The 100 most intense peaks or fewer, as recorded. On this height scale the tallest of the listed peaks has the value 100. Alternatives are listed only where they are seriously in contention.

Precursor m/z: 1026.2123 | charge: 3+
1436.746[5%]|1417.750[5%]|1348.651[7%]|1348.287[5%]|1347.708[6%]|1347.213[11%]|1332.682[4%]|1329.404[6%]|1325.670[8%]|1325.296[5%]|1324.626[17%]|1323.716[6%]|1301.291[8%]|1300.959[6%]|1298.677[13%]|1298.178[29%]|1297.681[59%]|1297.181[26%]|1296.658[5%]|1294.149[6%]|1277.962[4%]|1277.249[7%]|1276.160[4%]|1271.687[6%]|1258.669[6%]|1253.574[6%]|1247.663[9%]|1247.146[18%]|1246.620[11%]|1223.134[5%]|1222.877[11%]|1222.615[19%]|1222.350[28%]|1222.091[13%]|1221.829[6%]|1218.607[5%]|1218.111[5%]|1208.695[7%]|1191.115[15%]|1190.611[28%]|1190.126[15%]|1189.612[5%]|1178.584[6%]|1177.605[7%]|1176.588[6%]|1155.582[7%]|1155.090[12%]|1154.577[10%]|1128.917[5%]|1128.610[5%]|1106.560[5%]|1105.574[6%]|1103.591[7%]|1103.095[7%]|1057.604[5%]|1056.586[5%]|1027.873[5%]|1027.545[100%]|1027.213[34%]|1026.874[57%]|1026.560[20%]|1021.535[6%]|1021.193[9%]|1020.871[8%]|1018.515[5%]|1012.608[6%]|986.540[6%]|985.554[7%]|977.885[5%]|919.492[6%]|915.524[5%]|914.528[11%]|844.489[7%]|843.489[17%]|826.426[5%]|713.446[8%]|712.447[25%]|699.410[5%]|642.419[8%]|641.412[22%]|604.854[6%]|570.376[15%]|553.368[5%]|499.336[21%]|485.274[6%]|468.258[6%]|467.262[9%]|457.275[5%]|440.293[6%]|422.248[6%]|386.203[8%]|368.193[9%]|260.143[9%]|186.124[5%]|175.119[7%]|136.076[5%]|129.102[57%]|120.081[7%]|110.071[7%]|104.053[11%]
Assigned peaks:
  104.053 imm. M
  120.081 imm. F
  129.102 y1-H2O
  368.193 b4-H2O
  386.203 b4
  457.275 a5
  467.262 b5-H2O
  485.274 b5
  699.410 b7
  919.492 y8
  986.540 b19 2+
  1105.574 y10
  1176.588 y11
  1189.612 y22 2+
  1296.658 y24 2+
  1436.746 y13
Peptide candidates:
- LGNTVTIACPDKELGKLFAADMEDVLGKK, probable
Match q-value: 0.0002 | Protein match: Beta-hexosaminidase Amuc_2136 (Amuc_2136, B2UPR7) | Protein positions: 129-157 | Organism: Akkermansia muciniphila | Precursor neutral mass: 3075.615 Da

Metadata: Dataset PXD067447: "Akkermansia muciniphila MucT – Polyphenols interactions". Sample species: Akkermansia muciniphila ATCC BAA-835. Recorded for this sample: strain: MucT (ATCC BAA-835); material: cells; medium: basal medium; treatment: vehicle control; time: 21 h. The digest was prepared with trypsin. Instrument = Orbitrap Exploris 480; fragmentation = HCD.